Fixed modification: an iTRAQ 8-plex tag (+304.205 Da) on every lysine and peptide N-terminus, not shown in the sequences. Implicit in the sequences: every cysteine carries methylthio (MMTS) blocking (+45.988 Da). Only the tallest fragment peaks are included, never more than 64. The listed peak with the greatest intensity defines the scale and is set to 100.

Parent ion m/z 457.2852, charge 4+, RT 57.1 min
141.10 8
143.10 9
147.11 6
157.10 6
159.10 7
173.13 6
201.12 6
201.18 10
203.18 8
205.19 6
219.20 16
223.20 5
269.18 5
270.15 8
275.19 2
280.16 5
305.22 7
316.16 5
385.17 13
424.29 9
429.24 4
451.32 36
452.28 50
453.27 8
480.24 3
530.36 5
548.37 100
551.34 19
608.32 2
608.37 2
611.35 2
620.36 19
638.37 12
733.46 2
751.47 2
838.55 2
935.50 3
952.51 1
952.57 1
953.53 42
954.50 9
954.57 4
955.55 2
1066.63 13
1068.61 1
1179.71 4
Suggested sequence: FVSISDLLVPK (near certain)
Modifications: only the fixed ones; Formula: C72[13C]14H144N18[15N]2O22; Calculated mass: 1825.1174 Da; Precursor mass error: -3.1 ppm; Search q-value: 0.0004; Protein's organism: Homo sapiens; Order not shown by the fragments: S5-D6
Assigned peaks: 173.13 int(SI-CO); 201.12 int(SI); 305.22 tag ion; 424.29 a1; 429.24 int(ISDL); 451.32 y1; 452.28 b1; 530.36 y2-H2O; 548.37 y2; 551.34 b2; 620.36 b3-H2O; 638.37 b3; 733.46 b4-H2O; 751.47 b4; 935.50 b6-H2O; 953.53 b6; 1066.63 b7; 1179.71 b8

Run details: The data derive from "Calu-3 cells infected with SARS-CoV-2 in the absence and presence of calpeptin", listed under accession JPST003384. Sample organism: Homo sapiens. Conditions of this sample: strain: Calu-3; material: cells. The sample was digested using trypsin. Data acquired on TripleTOF 5600.